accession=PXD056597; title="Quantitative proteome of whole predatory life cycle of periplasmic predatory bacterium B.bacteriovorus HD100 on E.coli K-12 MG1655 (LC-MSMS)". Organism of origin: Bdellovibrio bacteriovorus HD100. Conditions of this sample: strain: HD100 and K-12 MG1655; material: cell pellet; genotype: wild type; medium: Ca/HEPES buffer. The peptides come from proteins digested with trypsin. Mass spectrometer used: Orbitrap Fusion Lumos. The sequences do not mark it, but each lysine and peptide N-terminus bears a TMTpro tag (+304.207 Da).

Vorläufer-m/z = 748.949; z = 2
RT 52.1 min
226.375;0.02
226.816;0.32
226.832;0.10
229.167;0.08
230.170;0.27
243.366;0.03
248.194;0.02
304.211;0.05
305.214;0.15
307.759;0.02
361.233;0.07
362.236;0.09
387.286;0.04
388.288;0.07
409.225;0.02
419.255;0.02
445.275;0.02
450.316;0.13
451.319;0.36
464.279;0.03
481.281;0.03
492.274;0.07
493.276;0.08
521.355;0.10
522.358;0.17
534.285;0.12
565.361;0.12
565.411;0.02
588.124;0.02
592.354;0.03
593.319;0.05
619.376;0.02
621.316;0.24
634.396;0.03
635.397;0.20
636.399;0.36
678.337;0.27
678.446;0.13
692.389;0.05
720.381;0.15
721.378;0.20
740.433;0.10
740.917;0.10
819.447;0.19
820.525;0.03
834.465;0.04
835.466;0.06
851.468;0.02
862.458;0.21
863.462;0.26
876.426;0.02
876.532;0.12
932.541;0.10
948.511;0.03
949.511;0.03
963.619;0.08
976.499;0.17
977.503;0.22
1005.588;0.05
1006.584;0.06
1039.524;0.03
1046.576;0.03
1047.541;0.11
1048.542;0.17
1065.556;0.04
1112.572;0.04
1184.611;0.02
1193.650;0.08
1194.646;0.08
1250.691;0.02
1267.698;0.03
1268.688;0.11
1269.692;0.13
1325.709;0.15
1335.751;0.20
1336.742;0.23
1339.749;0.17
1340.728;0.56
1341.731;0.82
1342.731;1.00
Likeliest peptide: NDSVVINK (75%) / NDSVVLNK (25%)
Matched peaks under the best match: cleaved tag (305.21) | b1 (419.26) | y1 (451.32) | b2 (534.29) | y2 (565.36) | a3 (593.32) | b3 (621.32) | y3 (678.45) | a4 (692.39) | b4 (720.38) | p-NH3^2 (740.43) | b5 (819.45) | b6 (932.54) | y6 (963.62) | b7 (1046.58)
Probably mixed in: GMEGAINAK, charge 2, m/z 749.93; its peaks: b2 (493.28) | y2 (522.36) | y3 (636.40) | y5 (820.53) | b6 (863.46) | b7 (977.50) | y7 (1006.58) | b8 (1048.54)